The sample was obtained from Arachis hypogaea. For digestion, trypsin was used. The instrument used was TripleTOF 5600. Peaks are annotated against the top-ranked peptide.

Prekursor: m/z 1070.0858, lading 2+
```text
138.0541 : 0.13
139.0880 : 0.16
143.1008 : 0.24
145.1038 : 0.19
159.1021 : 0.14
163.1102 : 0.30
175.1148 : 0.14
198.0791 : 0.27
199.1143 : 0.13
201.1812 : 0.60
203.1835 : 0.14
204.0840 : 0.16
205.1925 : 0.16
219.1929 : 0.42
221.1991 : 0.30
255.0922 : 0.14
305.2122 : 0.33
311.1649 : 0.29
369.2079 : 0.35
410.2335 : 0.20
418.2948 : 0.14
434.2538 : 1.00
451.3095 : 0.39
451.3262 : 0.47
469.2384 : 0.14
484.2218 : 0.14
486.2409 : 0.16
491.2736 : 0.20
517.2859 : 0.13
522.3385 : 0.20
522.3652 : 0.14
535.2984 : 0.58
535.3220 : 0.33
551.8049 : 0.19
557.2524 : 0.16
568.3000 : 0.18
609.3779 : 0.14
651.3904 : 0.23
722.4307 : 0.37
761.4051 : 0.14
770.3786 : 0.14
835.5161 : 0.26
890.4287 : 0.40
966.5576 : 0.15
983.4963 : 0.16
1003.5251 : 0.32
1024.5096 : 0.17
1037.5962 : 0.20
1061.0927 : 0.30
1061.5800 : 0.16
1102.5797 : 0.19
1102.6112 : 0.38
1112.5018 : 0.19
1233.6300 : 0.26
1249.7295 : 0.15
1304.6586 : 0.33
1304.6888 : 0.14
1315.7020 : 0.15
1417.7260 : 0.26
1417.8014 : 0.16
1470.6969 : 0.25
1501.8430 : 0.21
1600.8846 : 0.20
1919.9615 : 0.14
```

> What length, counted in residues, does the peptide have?
Length: 14 residues.

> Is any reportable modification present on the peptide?
Yes. To be listed: an iTRAQ 8-plex tag on the N-terminus and an iTRAQ 8-plex tag on K14.

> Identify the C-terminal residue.
K, that is, lysine.

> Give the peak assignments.
451.3262,y1
522.3652,y2
651.3904,y3
722.4307,y4
835.5161,y5
1037.5962,y7
1249.7295,y9
434.2538,b1
535.2984,b2
761.4051,b4
890.4287,b5
1003.5251,b6
1102.5797,b7
1233.6300,b8
1304.6586,b9
1417.7260,b10
517.2859,b2-H2O
1061.0927,p-H2O++
1061.5800,p-NH3++
568.3000,int PEELV
305.2122,whole tag

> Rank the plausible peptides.
[+304.2054]-ETPEELVMALAEAK[+304.2054], 99%

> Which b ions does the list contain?
b1, b2, b4, b5, b6, b7, b8, b9 and b10.

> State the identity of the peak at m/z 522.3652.
Identity of m/z 522.3652: y2 - the last 2 residues (AK), charge 1+.

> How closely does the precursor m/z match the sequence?
Referenced to the computed m/z of 1070.0950, the error is -8.6 ppm.

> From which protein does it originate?
Maf-like protein (Ahy_A03g010149, A0A445DLB3), residues 45 to 58; number of other genes with the same peptide: 3.